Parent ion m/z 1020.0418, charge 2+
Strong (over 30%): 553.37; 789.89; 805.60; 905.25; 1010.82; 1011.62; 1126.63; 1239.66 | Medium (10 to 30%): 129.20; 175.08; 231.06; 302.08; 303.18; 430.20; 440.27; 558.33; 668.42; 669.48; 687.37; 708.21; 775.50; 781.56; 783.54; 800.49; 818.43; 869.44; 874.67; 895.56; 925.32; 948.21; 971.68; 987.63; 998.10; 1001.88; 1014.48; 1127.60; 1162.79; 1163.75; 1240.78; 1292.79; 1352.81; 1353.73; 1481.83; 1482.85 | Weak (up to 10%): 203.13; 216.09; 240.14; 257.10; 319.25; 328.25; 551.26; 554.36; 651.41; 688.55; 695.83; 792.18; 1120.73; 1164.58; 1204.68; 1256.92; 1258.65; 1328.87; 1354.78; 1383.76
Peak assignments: 175.08 is y1; 303.18 is y2; 440.27 is y3; 553.37 is y4; 668.42 is y5; 781.56 is y6; 1011.62 is y8; 1126.63 is y9; 1239.66 is y10; 1352.81 is y11; 1481.83 is y12; 805.60 is y13(2+); 905.25 is y15(2+); 231.06 is b2; 302.08 is b3; 430.20 is b4; 558.33 is b5; 687.37 is b6; 800.49 is b7; 1258.65 is b11; 651.41 is y5-NH3; 669.48 is b6-H2O; 783.54 is b7-NH3; 895.56 is b8-H2O; 203.13 is a2; 869.44 is y14(2+) or b15(2+); 1010.82 is parent-H2O(2+); 554.36 is y4+i; 688.55 is b6+i; 1127.60 is y9+i; 1240.78 is y10+i; 1482.85 is y12+i
What it could be: {"TEAQKELLDTELDLHKR": "99%"}
Modified residues: none
Elemental formula: C87H147N25O31
Calculated mass: 2038.0695 Da
Intensity explained: 64%
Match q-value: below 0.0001
From protein: RNA-binding protein 27 (Rbm27, Q5SFM8)
Position in protein: 897-913
Species: Mus musculus
Order taken from the database: T1-E2, T10-E11

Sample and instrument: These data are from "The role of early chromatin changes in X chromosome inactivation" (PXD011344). Derived from Mus musculus. Sample details: strain: TX1072 female embryonic stem cell line or derived clone; material: embryonic stem cell nuclear extract; extract: anti-FLAG immunoprecipitation, on-bead digest. The protease here was trypsin. Setup: Orbitrap Fusion, HCD. Fragment m/z values are accurate only to about 0.5.